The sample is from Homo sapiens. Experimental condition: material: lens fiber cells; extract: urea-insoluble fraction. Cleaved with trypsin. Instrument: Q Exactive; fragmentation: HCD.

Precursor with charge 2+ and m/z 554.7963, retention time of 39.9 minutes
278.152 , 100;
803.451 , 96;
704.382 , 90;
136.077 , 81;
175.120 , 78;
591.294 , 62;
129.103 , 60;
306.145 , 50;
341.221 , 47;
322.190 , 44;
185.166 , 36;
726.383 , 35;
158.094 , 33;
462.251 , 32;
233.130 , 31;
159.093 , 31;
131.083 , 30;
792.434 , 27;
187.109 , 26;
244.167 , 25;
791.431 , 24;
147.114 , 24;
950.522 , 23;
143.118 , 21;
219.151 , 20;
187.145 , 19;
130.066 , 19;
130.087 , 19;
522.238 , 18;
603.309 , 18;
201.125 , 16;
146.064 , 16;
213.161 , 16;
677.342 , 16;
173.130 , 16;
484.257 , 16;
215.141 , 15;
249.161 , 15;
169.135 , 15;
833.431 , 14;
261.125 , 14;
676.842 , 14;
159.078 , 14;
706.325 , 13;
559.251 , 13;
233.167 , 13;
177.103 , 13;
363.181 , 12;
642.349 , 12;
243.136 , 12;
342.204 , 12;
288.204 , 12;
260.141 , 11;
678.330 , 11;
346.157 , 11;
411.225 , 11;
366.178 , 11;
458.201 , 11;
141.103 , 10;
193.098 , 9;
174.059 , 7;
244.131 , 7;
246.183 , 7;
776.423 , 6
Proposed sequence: [+57.0215]-TFVLEVMGR
Assignment confidence: 80%
Other contenders: none of these, probability 20%
Neutral mass: 1107.578 Da
Peak identities:
278.152  a2
803.451  y7
704.382  y6
175.120  y1
591.294  y5
306.145  b2
158.094  y1-NH3
462.251  y4
131.083  a1
950.522  y8
159.078  b1
363.181  y3
342.204  int VLE
346.157  y3-NH3